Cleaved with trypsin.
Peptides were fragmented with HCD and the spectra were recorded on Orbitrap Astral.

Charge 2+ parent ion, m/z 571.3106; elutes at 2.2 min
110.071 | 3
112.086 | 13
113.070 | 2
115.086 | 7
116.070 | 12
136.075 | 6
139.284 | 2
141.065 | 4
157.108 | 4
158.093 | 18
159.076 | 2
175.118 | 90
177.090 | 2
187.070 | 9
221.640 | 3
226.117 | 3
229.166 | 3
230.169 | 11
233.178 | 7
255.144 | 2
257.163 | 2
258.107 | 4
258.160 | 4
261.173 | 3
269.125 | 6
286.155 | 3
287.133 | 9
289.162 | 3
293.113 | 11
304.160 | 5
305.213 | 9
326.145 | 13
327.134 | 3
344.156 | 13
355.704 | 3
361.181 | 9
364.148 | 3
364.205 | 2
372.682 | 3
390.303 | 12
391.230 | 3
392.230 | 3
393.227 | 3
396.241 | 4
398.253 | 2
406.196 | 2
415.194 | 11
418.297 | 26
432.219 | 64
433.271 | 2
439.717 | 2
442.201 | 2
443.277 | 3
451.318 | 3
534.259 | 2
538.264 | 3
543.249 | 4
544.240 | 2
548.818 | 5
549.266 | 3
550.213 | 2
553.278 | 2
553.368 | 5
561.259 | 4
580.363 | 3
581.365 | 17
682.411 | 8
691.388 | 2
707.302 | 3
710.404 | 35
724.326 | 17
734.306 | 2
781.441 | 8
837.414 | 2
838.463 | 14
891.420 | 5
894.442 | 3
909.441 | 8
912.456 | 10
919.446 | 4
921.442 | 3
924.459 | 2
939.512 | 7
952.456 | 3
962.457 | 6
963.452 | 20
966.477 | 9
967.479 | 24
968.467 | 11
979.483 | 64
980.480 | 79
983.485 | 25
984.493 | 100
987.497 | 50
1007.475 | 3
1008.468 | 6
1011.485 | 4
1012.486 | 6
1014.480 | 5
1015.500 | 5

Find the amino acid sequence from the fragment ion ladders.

The precursor sits at m/z 571.3106 with charge 2+, so the neutral mass is 1140.607 Da.

y ions, from the C-terminus, starting at water plus a proton (19.018):
y1 175.118: +156.100 = R
y2 304.160: +129.042 = E
y3 361.181: +57.021 = G
y4 432.219: +71.038 = A
y5 561.259: +129.040 = E
y6 724.326: +163.067 = Y
From: last y ion; to: whole peptide (MH+); difference: 417.29 = L/I with the terminal +304.21

Take a proton (1.007) as the start and read the b series from the N-terminus:
b1 418.297: +417.290 = L/I with the terminal +304.21
b2 581.365: +163.068 = Y
b3 710.404: +129.039 = E
b4 781.441: +71.037 = A
b5 838.463: +57.022 = G
Step from the final b ion to the whole peptide (MH+ - H2O): 285.14 = a gap that could be E + R, or V + W

The match is the peptide (tmtpro)-LYEAGER. Its calculated mass is 1140.610 Da. Caveat: nothing in these steps tells L from I.

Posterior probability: 99%
Peak assignments: 112.086 -> imm. R-NH3, 136.075 -> imm. Y, 157.108 -> y1-H2O, 158.093 -> y1-NH3, 175.118 -> y1, 258.107 -> internal EAG, 287.133 -> y2-NH3, 304.160 -> y2, 305.213 -> whole tag, 344.156 -> y3-NH3, 361.181 -> y3, 364.148 -> internal YEA, 390.303 -> a1, 415.194 -> y4-NH3, 418.297 -> b1, 432.219 -> y4, 543.249 -> y5-H2O, 544.240 -> y5-NH3, 553.368 -> a2, 561.259 -> y5, 581.365 -> b2, 682.411 -> a3, 707.302 -> y6-NH3, 710.404 -> b3, 724.326 -> y6, 781.441 -> b4, 838.463 -> b5